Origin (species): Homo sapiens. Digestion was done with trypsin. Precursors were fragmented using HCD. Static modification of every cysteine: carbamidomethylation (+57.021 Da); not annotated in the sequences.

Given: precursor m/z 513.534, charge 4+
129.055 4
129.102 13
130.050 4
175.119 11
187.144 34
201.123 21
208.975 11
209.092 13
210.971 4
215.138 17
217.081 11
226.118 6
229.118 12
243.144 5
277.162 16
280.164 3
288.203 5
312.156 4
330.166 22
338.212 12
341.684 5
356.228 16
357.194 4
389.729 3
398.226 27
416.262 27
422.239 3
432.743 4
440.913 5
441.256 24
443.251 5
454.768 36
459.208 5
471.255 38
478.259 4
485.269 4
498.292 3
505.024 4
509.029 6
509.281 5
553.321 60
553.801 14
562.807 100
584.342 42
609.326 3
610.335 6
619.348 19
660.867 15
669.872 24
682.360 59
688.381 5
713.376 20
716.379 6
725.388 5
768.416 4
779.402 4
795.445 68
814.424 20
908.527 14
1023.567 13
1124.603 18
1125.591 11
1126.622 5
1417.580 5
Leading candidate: NKLDLETLTDILEHQIR
Est. probability: 85%
Theoretical neutral mass: 2050.1059 Da | Share of listed intensity explained: 85%
Labelled peaks:
* 175.119 = y1+ +R
* 288.203 = y2+ +I
* 416.262 = y3+ +Q
* 553.321 = y4+ +H
* 277.162 = y4++
* 682.360 = y5+ +E
* 341.684 = y5++
* 795.445 = y6+ +L
* 398.226 = y6++
* 908.527 = y7+ +I
* 454.768 = y7++
* 1023.567 = y8+ +D
* 1124.603 = y9+ +T
* 562.807 = y9++
* 619.348 = y10++ +L
* 669.872 = y11++ +T
* 243.144 = b2+ +NK
* 356.228 = b3+ +L
* 471.255 = b4+ +D
* 584.342 = b5+ +L
* 713.376 = b6+ +E
* 357.194 = b6++
* 814.424 = b7+ +T
* 553.801 = y9-H2O++
* 610.335 = y10-H2O++
* 660.867 = y11-H2O++
* 725.388 = y12-H2O++
* 226.118 = b2-NH3+
* 1125.591 = b10-H2O+
* 509.029 = precursor-H2O++++
* 509.281 = precursor-NH3++++
* 187.144 = internal TL-CO
* 201.123 = internal LD-CO
* 215.138 = internal TL
* 217.081 = internal TD
* 229.118 = internal LD
* 312.156 = internal LTD-H2O
* 330.166 = internal LTD
* 443.251 = internal LTDI
* 459.208 = internal DLET